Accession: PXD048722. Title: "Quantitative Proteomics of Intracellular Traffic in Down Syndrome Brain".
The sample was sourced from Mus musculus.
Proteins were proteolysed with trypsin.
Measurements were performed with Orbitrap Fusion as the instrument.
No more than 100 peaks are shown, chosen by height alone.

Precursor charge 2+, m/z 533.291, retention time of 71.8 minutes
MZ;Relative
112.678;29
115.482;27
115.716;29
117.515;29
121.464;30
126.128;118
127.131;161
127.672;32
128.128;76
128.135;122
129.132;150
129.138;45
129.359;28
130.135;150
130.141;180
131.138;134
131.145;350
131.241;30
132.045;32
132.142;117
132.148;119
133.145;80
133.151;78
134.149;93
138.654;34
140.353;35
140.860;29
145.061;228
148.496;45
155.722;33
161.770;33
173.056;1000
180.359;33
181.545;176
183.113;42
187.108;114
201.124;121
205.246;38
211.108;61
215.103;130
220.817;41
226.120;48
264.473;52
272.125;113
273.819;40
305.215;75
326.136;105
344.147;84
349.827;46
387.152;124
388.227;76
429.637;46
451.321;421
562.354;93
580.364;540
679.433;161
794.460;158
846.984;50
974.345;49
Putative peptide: [Acetyl]-SAEGVEK[TMTpro]
Conf.: 95%
Formula: C39[13C]7H77N9[15N]2O17 | Calculated monoisotopic mass: 1064.5674 Da | Share of listed intensity explained: 50% | Backbone bonds with an ion: 3 of 6 | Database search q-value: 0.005 | Source protein: Histone-lysine N-methyltransferase SETMAR (Setmar, Q80UJ9) | Position in protein: 2-8 | Protein's organism: Mus musculus | Neutral mass: 1064.567 Da | Residues whose order the peaks leave open: S1-G4
Identified fragments: 126.13 = reporter | 127.13 = reporter | 128.13 = reporter | 128.14 = reporter | 129.13 = reporter | 129.14 = reporter | 130.14 = reporter | 130.14 = reporter | 131.14 = reporter | 131.15 = reporter | 132.14 = reporter | 132.15 = reporter | 133.15 = reporter | 133.15 = reporter | 134.15 = reporter | 305.22 = cleaved tag | 387.15 = b4+ | 451.32 = y1+ | 562.35 = y2-H2O+ | 580.36 = y2+ | 679.43 = y3+